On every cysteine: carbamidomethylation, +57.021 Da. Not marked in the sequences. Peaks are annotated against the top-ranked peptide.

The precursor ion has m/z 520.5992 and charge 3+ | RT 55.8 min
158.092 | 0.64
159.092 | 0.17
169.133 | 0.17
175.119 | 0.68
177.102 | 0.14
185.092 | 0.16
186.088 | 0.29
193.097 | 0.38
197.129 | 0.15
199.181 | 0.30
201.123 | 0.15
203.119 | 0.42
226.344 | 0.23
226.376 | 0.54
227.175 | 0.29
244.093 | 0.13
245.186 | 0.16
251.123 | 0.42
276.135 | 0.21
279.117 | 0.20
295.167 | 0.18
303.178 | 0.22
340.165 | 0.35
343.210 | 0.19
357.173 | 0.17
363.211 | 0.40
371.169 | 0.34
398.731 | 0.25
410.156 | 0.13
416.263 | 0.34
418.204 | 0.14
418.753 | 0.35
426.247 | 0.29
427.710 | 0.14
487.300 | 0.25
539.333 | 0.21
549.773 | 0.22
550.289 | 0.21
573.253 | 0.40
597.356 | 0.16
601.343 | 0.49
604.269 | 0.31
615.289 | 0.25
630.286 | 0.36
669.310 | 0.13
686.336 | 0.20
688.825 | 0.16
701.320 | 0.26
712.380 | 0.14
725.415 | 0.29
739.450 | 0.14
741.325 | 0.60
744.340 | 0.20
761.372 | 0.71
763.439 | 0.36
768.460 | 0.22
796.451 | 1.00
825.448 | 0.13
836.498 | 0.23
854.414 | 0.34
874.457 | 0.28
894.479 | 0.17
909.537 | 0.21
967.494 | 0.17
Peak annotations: y1-NH3 at 158.09 | y1 at 175.12 | b2 at 201.12 | y2 at 303.18 | y3 at 416.26 | y4 at 487.30 | b5 at 573.25 | y5 at 601.34 | b6-NH3 at 669.31 | b6 at 686.34 | y6-NH3 at 744.34 | y6 at 761.37 | y7 at 874.46
Possible peptides:
#1 LSENEIICNALQR | 99%
Molecular formula: C64H110N20O23S | Error: -1.0 ppm | Bonds covered: 9 of 12 | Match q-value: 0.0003 | Taxon: Homo sapiens | Measured neutral mass: 1558.776 Da

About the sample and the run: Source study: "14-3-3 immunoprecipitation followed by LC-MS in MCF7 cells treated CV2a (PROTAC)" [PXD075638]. The origin of the sample is Homo sapiens. Recorded for this sample: strain: MCF7; material: cells; extract: pan-14-3-3 immunoprecipitation. Enzyme used for proteolysis: trypsin. Fragmentation was carried out by HCD, with Orbitrap Exploris 480 as the instrument.